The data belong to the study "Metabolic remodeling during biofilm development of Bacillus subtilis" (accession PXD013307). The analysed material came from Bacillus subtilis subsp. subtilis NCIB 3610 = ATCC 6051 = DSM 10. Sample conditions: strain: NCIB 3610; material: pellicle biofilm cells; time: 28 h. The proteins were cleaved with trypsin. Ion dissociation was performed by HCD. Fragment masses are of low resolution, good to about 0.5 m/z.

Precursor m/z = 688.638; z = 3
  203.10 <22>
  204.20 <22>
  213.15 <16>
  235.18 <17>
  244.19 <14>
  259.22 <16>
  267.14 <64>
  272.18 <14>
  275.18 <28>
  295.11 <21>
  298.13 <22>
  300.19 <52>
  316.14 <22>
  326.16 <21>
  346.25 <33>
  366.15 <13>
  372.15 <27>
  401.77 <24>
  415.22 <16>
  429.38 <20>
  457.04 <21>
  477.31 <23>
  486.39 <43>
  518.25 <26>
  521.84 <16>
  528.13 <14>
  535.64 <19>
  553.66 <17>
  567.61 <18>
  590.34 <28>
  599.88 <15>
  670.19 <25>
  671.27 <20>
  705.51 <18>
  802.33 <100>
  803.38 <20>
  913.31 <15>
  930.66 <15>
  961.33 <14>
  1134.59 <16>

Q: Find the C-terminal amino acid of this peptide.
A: Residue: lysine (K).

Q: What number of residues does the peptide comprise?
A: Length: 18 residues.

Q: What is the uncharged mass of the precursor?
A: 2062.892 Da. Working: subtract the proton mass 1.00728 from the m/z, then multiply by 3.

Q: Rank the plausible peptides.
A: M[Oxidation]FAC[Carbamidomethyl]EHENVQPDLMAAGK
Estimated confidence: 99%

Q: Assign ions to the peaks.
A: y2 at 204.20; y3 at 275.18; y4 at 346.25; y5 at 477.31; y6 at 590.34; y8 at 802.33; y8++ at 401.77; b2 at 295.11; b3 at 366.15; b8++ at 518.25; b9 at 1134.59; a2 at 267.14; y13++ or y7 at 705.51; y8 13C at 803.38

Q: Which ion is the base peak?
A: The ion y8 accounts for m/z 802.33: the last 8 residues (PDLMAAGK), charge 1+.

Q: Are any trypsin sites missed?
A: None were missed.

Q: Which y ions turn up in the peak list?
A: y2, y3, y4, y5, y6 and y8.